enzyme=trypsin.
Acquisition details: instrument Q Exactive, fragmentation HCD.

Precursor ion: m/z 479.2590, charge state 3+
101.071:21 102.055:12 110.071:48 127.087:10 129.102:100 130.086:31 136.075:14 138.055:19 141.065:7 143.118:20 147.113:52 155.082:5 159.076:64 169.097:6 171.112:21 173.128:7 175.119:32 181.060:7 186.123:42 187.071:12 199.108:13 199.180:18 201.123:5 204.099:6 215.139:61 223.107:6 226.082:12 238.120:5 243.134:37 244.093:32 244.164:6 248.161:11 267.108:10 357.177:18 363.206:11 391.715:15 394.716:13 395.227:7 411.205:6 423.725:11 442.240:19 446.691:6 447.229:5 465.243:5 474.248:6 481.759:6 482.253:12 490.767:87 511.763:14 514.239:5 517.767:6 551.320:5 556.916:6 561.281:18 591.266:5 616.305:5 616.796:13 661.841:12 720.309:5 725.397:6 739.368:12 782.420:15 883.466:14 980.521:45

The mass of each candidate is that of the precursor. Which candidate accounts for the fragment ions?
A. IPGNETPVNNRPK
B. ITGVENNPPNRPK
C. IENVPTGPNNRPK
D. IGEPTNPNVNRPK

Best fit: C
b and y ions that find a matching peak: 3 for A, 4 for B, 13 for C and 4 for D.

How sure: near certain, 99%
Peak annotations: y1+ = 147.113 | y2+ = 244.164 | y6+ = 725.397 | y6++ = 363.206 | y7+ = 782.420 | y7++ = 391.715 | y8+ = 883.466 | y8++ = 442.240 | y9+ = 980.521 | y9++ = 490.767 | y12++ = 661.841 | b2+ = 243.134 | b3+ = 357.177 | y1-H2O+ = 129.102 | y1-NH3+ = 130.086 | y9-H2O++ = 481.759 | y9-NH3++ = 482.253 | a2+ = 215.139 | imm E = 102.055